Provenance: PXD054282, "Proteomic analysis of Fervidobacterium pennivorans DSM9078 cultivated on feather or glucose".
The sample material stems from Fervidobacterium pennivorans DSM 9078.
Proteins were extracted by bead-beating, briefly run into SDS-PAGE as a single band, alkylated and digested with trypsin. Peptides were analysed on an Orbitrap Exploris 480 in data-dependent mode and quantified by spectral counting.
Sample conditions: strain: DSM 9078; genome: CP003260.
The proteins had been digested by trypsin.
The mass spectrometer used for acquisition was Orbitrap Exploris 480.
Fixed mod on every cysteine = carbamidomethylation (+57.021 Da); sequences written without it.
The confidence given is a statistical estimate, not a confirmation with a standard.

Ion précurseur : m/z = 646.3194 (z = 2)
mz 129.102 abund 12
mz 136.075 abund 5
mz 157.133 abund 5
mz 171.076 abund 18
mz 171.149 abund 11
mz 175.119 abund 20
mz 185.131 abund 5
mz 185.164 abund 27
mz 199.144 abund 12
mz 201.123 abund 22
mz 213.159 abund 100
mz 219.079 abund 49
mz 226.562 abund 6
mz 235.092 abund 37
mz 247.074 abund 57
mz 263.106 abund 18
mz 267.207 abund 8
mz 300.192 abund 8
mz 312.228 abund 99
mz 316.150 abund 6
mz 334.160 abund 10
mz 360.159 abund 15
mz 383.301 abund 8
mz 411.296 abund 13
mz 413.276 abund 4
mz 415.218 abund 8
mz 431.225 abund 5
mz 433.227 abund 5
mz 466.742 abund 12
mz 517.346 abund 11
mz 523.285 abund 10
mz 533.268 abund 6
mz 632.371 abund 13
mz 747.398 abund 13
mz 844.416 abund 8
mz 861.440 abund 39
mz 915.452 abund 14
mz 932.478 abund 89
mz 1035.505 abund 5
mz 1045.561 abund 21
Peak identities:
- 175.119: y1
- 517.346: y4
- 632.371: y5
- 747.398: y6
- 861.440: y7
- 431.225: y7^2+
- 932.478: y8
- 466.742: y8^2+
- 1045.561: y9
- 523.285: y9^2+
- 247.074: b2
- 360.159: b3
- 844.416: y7-17
- 915.452: y8-17
- 219.079: a2
Proposed sequence: DMIANDDTIKR
ID confidence: 0.99
Close rivals: nothing close
Chemical formula: C52H90N16O20S | Calculated mass: 1290.6238 Da | Error: +0.3 ppm | Share of listed intensity explained: 45% | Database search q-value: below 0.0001 | Protein: Lysine--tRNA ligase (lysS, H9UDF1) | Position in protein: 157-167 | Taxon: Fervidobacterium pennivorans | Observed mass: 1290.624 Da | Order taken from the database: D1-M2, T8-K10